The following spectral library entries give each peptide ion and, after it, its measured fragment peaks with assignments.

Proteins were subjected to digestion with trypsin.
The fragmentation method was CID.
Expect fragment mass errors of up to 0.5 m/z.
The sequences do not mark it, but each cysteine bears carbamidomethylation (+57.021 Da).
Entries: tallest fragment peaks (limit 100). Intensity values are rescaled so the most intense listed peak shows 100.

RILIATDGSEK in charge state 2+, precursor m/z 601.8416
peak 1144.20 2
peak 1074.92 9
peak 1057.63 12 b10+i
peak 1056.73 22 b10
peak 1039.74 2 b10-NH3
peak 1028.81 3
peak 1027.29 2
peak 972.49 2
peak 961.48 2
peak 927.57 8 b9
peak 900.56 2
peak 898.30 2
peak 859.59 2
peak 858.09 2
peak 846.56 2
peak 840.61 2 b8
peak 820.48 6 y8
peak 816.10 2
peak 784.51 35 b7+i
peak 783.59 82 b7
peak 779.57 2
peak 767.41 2 b7-NH3+i
peak 766.57 5 b7-NH3
peak 760.57 2
peak 718.45 2
peak 707.84 4
peak 707.20 3
peak 686.50 2
peak 668.68 2
peak 636.59 8 y6
peak 631.47 2
peak 628.43 2
peak 625.51 2
peak 617.50 2
peak 595.19 2
peak 594.05 5
peak 593.13 100 parent-H2O^2
peak 591.83 4
peak 589.76 4
peak 587.01 4
peak 584.82 5
peak 584.03 17
peak 583.34 10
peak 582.32 4
peak 581.42 13
peak 578.97 2
peak 575.44 2
peak 572.31 2
peak 571.19 4
peak 569.92 2
peak 568.59 2
peak 567.63 5
peak 566.74 6
peak 562.56 3
peak 556.23 2
peak 552.82 2
peak 543.14 2
peak 539.48 3 a5
peak 514.25 2
peak 501.32 13
peak 496.55 3 b4
peak 493.90 3
peak 487.45 9
peak 486.58 9
peak 475.63 2
peak 473.22 3
peak 472.27 3
peak 467.24 3
peak 455.48 3
peak 454.23 2
peak 446.73 3
peak 442.00 3
peak 437.82 4
peak 432.09 3
peak 427.22 2
peak 424.07 2
peak 421.36 4 y4+i
peak 420.36 46 y4
peak 416.67 3
peak 402.32 16 y4-H2O
peak 391.55 2
peak 385.28 4
peak 384.28 3
peak 383.39 7 b3
peak 373.28 3
peak 357.24 3
peak 356.19 3
peak 342.22 5
peak 340.26 2
peak 339.32 2
peak 335.04 2
peak 328.11 2
peak 324.07 2
peak 283.27 3
peak 276.32 2 y2
peak 258.24 3 y2-H2O
peak 242.54 2
peak 240.27 2
peak 215.30 2
peak 175.31 6
Conf.: near certain, 99%

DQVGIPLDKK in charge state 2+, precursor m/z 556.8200
peak 984.57 3
peak 896.45 2
peak 870.63 11 y8+i
peak 869.56 19 y8
peak 851.75 1
peak 845.47 2
peak 839.42 5 b8+i
peak 838.40 12 b8
peak 793.54 3
peak 776.24 2
peak 771.66 20 y7+i
peak 770.58 44 y7
peak 767.63 3
peak 762.78 1
peak 753.57 2
peak 723.67 2
peak 715.01 4
peak 714.11 9
peak 713.41 4
peak 705.60 2
peak 705.00 1
peak 700.53 2
peak 691.67 2
peak 666.53 2
peak 630.41 3
peak 612.16 2
peak 601.52 9 y5+i
peak 600.49 55 y5
peak 594.46 1
peak 582.57 4
peak 548.56 42
peak 547.72 37 parent-H2O^2
peak 540.96 1
peak 540.36 4
peak 539.41 100
peak 538.44 7
peak 535.49 2
peak 534.46 2
peak 531.16 2
peak 526.45 1
peak 525.50 2
peak 522.52 5
peak 521.86 3
peak 521.05 13
peak 517.59 9
peak 514.36 3 b5+i
peak 513.33 29 b5
peak 509.34 3
peak 505.25 3
peak 504.16 5
peak 503.34 5 y4
peak 499.46 64 y9^2
peak 497.32 2 b5-NH3+i
peak 496.30 15 b5-NH3
peak 495.51 6
peak 491.35 12
peak 490.73 56
peak 485.30 7
peak 482.08 6
peak 478.42 3
peak 470.59 5
peak 467.33 2
peak 456.99 4
peak 454.35 8
peak 446.25 2
peak 442.48 2
peak 441.46 3
peak 436.07 3
peak 435.32 12 y8^2
peak 428.28 3
peak 414.27 1
peak 411.25 2
peak 400.30 10 b4
peak 390.49 2
peak 385.48 2
peak 383.16 3 b4-NH3
peak 381.21 2
peak 365.25 2
peak 357.43 1
peak 353.20 1
peak 343.30 7 b3
peak 341.27 1
peak 336.28 1
peak 319.25 2
peak 299.38 1
peak 297.12 2
peak 294.32 6
peak 284.37 4
peak 276.29 2
peak 275.33 22 y2
peak 266.17 6
peak 257.35 6
peak 244.12 25 b2
peak 227.20 6
peak 226.00 6
peak 209.98 1
peak 209.02 2
peak 175.16 5
peak 155.05 2
peak 147.13 3 y1
Conf.: near certain, 99%

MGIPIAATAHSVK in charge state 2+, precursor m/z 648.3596
peak 1259.68 1
peak 1149.75 2 b12
peak 1121.12 1
peak 996.43 1
peak 995.60 6 y10+i
peak 994.59 16 y10
peak 964.71 1 b10+i
peak 963.68 2 b10
peak 842.47 1
peak 836.00 1
peak 826.46 2
peak 785.51 3 y8+i
peak 784.51 7 y8
peak 769.62 1
peak 729.16 2
peak 713.43 4 y7
peak 696.54 1
peak 687.51 1
peak 640.14 10
peak 639.38 12 parent-H2O^2
peak 631.51 6
peak 630.35 9
peak 626.74 1
peak 624.14 4
peak 622.63 2
peak 616.52 1
peak 614.51 1
peak 613.39 2
peak 604.41 3
peak 599.17 3
peak 595.83 2
peak 588.57 2
peak 585.17 2
peak 584.30 2
peak 583.24 3
peak 564.53 2
peak 560.38 1
peak 554.71 7 y11^2
peak 527.45 4
peak 526.59 2
peak 518.41 1
peak 512.24 1
peak 502.42 2
peak 500.80 2
peak 499.00 7
peak 498.02 100 y10^2
peak 489.17 3
peak 487.44 1
peak 484.03 6
peak 470.38 2
peak 428.10 1
peak 407.27 2
peak 366.44 1
peak 333.32 2 y3
peak 303.08 1
peak 302.32 3 b3
peak 189.01 1
peak 175.57 1
Conf.: near certain, 99%